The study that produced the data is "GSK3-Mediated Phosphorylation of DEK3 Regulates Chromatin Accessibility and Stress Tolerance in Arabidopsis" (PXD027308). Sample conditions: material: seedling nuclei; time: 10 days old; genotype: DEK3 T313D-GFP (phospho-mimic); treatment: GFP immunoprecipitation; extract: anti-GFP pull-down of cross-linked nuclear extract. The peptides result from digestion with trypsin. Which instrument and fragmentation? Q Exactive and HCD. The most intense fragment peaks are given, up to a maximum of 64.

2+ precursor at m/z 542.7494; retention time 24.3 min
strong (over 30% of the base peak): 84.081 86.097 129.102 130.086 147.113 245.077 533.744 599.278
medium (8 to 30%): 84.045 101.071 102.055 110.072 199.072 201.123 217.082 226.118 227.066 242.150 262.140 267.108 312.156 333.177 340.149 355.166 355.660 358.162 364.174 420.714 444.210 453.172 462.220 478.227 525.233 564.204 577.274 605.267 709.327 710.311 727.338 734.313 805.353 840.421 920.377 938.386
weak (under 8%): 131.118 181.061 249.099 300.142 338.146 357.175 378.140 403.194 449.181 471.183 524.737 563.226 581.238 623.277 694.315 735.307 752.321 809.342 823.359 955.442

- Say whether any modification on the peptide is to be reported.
  Nope.

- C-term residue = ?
  Lysine [K].

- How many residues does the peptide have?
  Peptide length = 9 residues.

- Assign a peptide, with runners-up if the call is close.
    EDIQHEADK [near certain, 99%]

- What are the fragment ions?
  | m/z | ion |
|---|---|
| 84.045 | immonium E-H2O |
| 84.081 | immonium K-NH3 |
| 86.097 | immonium L/I |
| 101.071 | immonium Q |
| 102.055 | a1 |
| 110.072 | immonium H |
| 129.102 | y1-H2O |
| 130.086 | y1-NH3 |
| 147.113 | y1 |
| 217.082 | a2 |
| 227.066 | b2-H2O |
| 242.150 | int. IQ |
| 245.077 | b2 |
| 249.099 | int. HE-H2O |
| 262.140 | y2 |
| 267.108 | int. HE |
| 300.142 | y5(2+) |
| 333.177 | y3 |
| 338.146 | int. HEA |
| 340.149 | b3-H2O |
| 355.166 | y6-H2O(2+) |
| 355.660 | y6-NH3(2+) |
| 357.175 | int. DIQ |
| 358.162 | b3 |
| 364.174 | y6(2+) |
| 420.714 | y7(2+) |
| 444.210 | y4-H2O |
| 453.172 | int. HEAD |
| 462.220 | y4 |
| 478.227 | y8(2+) |
| 533.744 | prec-H2O(2+) |
| 599.278 | y5 |
| 605.267 | b5-H2O |
| 623.277 | b5 |
| 709.327 | y6-H2O |
| 710.311 | y6-NH3 |
| 727.338 | y6 |
| 734.313 | b6-H2O |
| 752.321 | b6 |
| 805.353 | b7-H2O |
| 823.359 | b7 |
| 840.421 | y7 |
| 920.377 | b8-H2O |
| 938.386 | b8 |
| 955.442 | y8 |

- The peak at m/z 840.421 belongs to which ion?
  The ion y7 accounts for m/z 840.421: the last 7 residues (IQHEADK), charge 1+.

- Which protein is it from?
  DEK domain-containing chromatin-associated protein 3 (DEK3, Q9SUA1), residues 161 to 169; number of other genes with the same peptide: 2.